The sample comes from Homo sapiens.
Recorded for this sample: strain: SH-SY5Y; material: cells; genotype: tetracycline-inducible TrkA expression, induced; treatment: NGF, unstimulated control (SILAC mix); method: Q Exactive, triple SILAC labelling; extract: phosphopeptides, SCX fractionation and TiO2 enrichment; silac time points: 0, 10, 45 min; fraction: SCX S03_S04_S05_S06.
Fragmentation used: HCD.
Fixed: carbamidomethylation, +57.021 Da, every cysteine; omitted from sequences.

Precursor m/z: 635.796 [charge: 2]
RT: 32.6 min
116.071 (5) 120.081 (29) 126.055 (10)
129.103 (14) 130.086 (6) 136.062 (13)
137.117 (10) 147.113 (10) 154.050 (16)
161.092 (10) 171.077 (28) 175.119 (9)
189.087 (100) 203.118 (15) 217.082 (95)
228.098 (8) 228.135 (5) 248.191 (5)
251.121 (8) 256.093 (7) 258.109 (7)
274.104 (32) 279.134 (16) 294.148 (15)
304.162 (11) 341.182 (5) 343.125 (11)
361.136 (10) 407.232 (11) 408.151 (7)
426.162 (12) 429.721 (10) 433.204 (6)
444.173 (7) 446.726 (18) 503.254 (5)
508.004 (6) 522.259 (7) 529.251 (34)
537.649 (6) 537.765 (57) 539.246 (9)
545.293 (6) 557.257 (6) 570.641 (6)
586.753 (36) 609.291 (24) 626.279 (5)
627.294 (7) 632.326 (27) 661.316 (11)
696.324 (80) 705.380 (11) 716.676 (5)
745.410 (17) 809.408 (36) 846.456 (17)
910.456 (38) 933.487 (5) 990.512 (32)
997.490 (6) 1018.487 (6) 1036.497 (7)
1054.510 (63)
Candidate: SEGSTLSSDLM[Oxidation]K
Certainty: high, 99%
Chemical formula: C50H87N13O23S
Calculated monoisotopic mass: 1269.5758 Da
Backbone bonds with an ion: 10 of 11
Source protein: Kinesin-like protein KIF21A (KIF21A, Q7Z4S6)
Location: 1131-1142
Protein's organism: Homo sapiens
Residues whose order the peaks leave open: S1-E2
Fragment annotation:
147.113  y1
294.148  y2
407.232  y3
522.259  y4
609.291  y5
696.324  y6
809.408  y7
910.456  y8
997.490  y9
1054.510  y10
217.082  b2
274.104  b3
361.136  b4
129.103  y1-H2O
130.086  y1-NH3
545.293  y5-CH4SO
632.326  y6-CH4SO
745.410  y7-CH4SO
846.456  y8-CH4SO
446.726  y8-H2O(2+)
933.487  y9-CH4SO
990.512  y10-CH4SO
1036.497  y10-H2O
256.093  b3-H2O
343.125  b4-H2O
444.173  b5-H2O
557.257  b6-H2O
189.087  a2